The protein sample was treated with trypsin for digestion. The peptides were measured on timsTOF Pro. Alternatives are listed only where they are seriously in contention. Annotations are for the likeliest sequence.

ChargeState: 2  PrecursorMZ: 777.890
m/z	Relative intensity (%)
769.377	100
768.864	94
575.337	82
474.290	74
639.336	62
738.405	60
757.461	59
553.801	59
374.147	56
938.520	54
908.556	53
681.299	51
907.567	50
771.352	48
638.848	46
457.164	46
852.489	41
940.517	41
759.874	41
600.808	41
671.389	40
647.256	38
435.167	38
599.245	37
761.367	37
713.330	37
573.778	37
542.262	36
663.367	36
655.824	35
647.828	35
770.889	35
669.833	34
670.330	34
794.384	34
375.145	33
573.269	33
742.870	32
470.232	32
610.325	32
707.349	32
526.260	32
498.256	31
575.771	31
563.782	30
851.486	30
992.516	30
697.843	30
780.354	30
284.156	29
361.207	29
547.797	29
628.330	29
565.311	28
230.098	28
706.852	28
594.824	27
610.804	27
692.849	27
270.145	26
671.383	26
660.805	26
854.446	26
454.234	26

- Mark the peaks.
  y3 at 361.207 | y4 at 474.290 | y5 at 575.337 | y6 at 738.405 | y7 at 851.486 | y8 at 938.520 | y13^2+ at 706.852 | y12-17^2+ at 669.833 | y13-18^2+ at 697.843 | b7-18 at 599.245 | precursor-17^2+ at 769.377 | y12-17^2+ iso1 at 670.330 | y13^2+ iso1 at 707.349

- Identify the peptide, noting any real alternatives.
  AAGSNSESLYTLVDK
Probability: 0.99

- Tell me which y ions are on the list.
  y3, y4, y5, y6, y7, y8 and y13.